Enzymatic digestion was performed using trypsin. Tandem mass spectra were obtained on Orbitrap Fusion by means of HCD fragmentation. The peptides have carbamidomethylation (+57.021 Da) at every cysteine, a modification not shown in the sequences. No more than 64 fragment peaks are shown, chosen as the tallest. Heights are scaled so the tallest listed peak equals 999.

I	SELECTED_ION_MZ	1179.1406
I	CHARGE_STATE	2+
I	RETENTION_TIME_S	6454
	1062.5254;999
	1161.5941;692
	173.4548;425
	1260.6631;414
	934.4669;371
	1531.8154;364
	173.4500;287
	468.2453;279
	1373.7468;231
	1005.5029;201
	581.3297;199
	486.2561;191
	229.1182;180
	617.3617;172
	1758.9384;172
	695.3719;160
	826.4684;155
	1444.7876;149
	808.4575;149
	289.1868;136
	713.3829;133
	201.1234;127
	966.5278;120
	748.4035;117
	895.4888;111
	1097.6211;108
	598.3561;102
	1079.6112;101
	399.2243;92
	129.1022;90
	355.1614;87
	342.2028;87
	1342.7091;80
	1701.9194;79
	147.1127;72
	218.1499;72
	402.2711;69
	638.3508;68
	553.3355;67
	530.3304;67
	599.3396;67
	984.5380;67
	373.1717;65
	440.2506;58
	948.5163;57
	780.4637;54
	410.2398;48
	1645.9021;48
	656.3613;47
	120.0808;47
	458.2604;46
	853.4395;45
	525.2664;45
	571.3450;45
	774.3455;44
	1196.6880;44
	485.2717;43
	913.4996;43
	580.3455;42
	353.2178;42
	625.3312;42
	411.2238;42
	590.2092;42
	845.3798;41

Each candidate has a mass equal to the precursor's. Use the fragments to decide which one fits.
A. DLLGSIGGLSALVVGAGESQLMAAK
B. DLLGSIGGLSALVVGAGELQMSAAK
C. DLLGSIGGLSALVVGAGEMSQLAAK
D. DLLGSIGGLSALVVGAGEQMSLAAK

DLLGSIGGLSALVVGAGEMSQLAAK, option C.

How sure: 0.99
Peaks accounted for: y1-H2O (129.1022); y1 (147.1127); a2 (201.1234); y2 (218.1499); b2 (229.1182); y3 (289.1868); b3 (342.2028); b4 (399.2243); y4 (402.2711); a5 (458.2604); b5-H2O (468.2453); b5 (486.2561); y5 (530.3304); a6 (571.3450); b6-H2O (581.3297); b6 (599.3396); y6 (617.3617); b7-H2O (638.3508); b7 (656.3613); b8-H2O (695.3719); b8 (713.3829); y7 (748.4035); b9-H2O (808.4575); b9 (826.4684); b10-H2O (895.4888); b10 (913.4996); y9 (934.4669); b11-H2O (966.5278); b11 (984.5380); y10 (1005.5029); y11 (1062.5254); b12-H2O (1079.6112); b12 (1097.6211); y12 (1161.5941); b13 (1196.6880); y13 (1260.6631); y14 (1373.7468); y15 (1444.7876); y16 (1531.8154); y18 (1701.9194); y19 (1758.9384)